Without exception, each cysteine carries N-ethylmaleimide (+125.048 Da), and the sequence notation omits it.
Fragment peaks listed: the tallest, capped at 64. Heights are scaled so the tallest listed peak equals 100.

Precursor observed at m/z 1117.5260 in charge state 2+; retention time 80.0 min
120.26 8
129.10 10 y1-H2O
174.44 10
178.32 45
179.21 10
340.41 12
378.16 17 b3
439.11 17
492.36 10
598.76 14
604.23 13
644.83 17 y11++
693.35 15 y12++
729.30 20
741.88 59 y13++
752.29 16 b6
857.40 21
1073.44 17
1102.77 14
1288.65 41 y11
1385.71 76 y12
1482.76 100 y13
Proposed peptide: VYDMENPPPPSPEFLSWTK (low, 60%)
Precursor neutral mass: 2233.037 Da

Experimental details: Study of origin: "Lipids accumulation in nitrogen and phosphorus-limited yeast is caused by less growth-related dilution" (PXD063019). Species listed for the study: Yarrowia lipolytica and Rhodotorula toruloides. The study tests whether lipid accumulation in nitrogen- or phosphorus-limited oleaginous yeasts comes from higher lipid biosynthetic flux or from less dilution by growth, using 13C-glucose tracing and quantitative proteomics in Rhodotorula toruloides and Yarrowia lipolytica. These runs are label-free, absolute-quantification proteomics of R. toruloides lysate spiked with the UPS2 standard and fractionated by reverse-phase HPLC. Sample conditions: strain: IFO0880; material: cells; method: label-free data-dependent acquisition, Orbitrap Fusion Lumos. Proteins were proteolysed with trypsin. Fragmentation = HCD.